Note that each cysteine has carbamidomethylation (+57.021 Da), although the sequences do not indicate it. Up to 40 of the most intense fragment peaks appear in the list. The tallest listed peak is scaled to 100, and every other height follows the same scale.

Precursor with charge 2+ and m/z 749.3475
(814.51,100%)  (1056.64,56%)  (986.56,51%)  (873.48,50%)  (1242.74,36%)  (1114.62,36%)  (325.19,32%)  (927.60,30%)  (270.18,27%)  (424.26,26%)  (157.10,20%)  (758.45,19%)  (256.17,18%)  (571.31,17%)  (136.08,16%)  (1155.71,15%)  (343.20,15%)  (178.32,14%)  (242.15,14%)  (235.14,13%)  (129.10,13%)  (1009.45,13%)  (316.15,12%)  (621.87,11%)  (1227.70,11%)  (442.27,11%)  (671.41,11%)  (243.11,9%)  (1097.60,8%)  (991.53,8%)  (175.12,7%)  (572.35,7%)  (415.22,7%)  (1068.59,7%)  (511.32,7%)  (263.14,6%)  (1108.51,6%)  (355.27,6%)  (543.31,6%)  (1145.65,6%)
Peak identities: 175.12 -> y_1 | 243.11 -> b_2 | 1009.45 -> y_8 | 1108.51 -> y_9
Proposed peptides:
1. (+43.01)-QAFVGSQNFDWR | tentative, 40%
2. anything else | tentative, 60%
Neutral mass: 1496.680 Da

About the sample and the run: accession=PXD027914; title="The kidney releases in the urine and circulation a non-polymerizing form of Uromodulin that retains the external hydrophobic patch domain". Recorded for this sample: organism: Homo sapiens; method: Orbitrap Fusion Lumos, trypsin digest, EThcD. Proteins were cut into peptides with trypsin. Fragmentation mode: HCD.